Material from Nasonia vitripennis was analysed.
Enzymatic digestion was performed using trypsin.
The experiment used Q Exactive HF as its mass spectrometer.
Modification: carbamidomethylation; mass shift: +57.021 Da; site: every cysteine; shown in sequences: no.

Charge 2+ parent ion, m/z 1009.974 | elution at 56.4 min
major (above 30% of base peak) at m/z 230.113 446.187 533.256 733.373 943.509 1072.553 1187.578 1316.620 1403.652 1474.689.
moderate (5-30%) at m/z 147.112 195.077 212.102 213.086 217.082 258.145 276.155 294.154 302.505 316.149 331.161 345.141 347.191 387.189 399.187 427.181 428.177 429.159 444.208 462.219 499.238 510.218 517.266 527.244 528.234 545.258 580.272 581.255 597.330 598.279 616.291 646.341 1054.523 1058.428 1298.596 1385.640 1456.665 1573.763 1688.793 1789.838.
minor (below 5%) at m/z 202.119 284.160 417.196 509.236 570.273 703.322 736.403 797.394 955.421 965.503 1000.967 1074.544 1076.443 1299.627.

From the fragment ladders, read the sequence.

The precursor at m/z 1009.974, charge 2+, has a neutral mass of 2017.933 Da.

y ions: C-terminus first, starting mass water plus a proton (19.018):
y1 147.112: +128.094 = K
y2 276.155: +129.043 = E
y3 347.191: +71.036 = A
y4 462.219: +115.028 = D
y5 533.256: +71.037 = A
y6 646.341: +113.085 = L/I
y7 733.373: +87.032 = S
y9 943.509: +210.136 = possibly L/I + P (order not shown)
y10 1072.553: +129.044 = E
y11 1187.578: +115.025 = D
y12 1316.620: +129.042 = E
y13 1403.652: +87.032 = S
y14 1474.689: +71.037 = A
y15 1573.763: +99.074 = V
y16 1688.793: +115.030 = D
y17 1789.838: +101.045 = T
What is left from the last y ion to MH+: 229.10 = possibly Q + T (order not shown)

b ions: N-terminus first, starting mass one proton (1.007):
b2 230.113: +229.106 = possibly Q + T (order not shown)
b3 331.161: +101.048 = T
b4 446.187: +115.026 = D
b5 545.258: +99.071 = V
b6 616.291: +71.033 = A
b7 703.322: +87.031 = S
b 1076.443: +373.121 = a gap, not read here

Reading, N- to C-terminus: <229.106>TDVASEDE<210.136>SLADAEK (unresolved stretches are given as masses). L stands for leucine or isoleucine, which have the same mass.

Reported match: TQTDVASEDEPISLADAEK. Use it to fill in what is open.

229.106: TQ, 229.106 by calculation
210.136: PI, 210.137 by calculation
Total: 2017.933 Da calculated, 2017.933 Da from the precursor.

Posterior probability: 99%
Annotation: 147.112 -> y1 | 202.119 -> a2 | 212.102 -> b2-H2O | 213.086 -> b2-NH3 | 217.082 -> internal TD | 230.113 -> b2 | 258.145 -> y2-H2O | 276.155 -> y2 | 316.149 -> internal TDV | 331.161 -> b3 | 345.141 -> internal QTD | 347.191 -> y3 | 387.189 -> internal TDVA | 428.177 -> b4-H2O | 429.159 -> b4-NH3 | 444.208 -> y4-H2O | 446.187 -> b4 | 462.219 -> y4 | 527.244 -> b5-H2O | 528.234 -> b5-NH3 | 533.256 -> y5 | 545.258 -> b5 | 598.279 -> b6-H2O | 616.291 -> b6 | 646.341 -> y6 | 703.322 -> b7 | 733.373 -> y7 | 943.509 -> y9 | 1000.967 -> prec-H2O 2+ | 1058.428 -> b10-H2O | 1072.553 -> y10 | 1076.443 -> b10 | 1187.578 -> y11 | 1316.620 -> y12 | 1385.640 -> y13-H2O | 1403.652 -> y13 | 1474.689 -> y14 | 1573.763 -> y15 | 1688.793 -> y16 | 1789.838 -> y17